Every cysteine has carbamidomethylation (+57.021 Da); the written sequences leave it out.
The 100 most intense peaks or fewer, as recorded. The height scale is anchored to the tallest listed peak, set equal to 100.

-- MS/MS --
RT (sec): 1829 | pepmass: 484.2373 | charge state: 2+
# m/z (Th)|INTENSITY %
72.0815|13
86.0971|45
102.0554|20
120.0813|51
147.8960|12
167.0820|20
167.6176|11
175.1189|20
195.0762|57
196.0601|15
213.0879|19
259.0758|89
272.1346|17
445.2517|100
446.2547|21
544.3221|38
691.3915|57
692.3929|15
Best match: EM[+15.9949]FVGVNR [high]
PTMs: oxidation on M2
Elemental formula: C41H66N12O13S
Intensity explained: 74%
Bonds covered: 4 of 7
Fragment ions: 175.1189 is y_1, 445.2517 is y_4, 544.3221 is y_5, 691.3915 is y_6, 272.1346 is y_2-NH3, 213.0879 is b_2-CH4SO, 259.0758 is b_2-H2O, 102.0554 is a_1, 72.0815 is V immonium, 120.0813 is F immonium, 446.2547 is y_4 iso1, 692.3929 is y_6 iso1

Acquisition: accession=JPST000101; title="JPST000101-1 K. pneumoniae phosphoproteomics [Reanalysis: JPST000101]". The material is from Klebsiella pneumoniae. The sample: extract: phosphopeptide enrichment. The digesting enzyme was trypsin. Instrument for these spectra: TripleTOF 5600.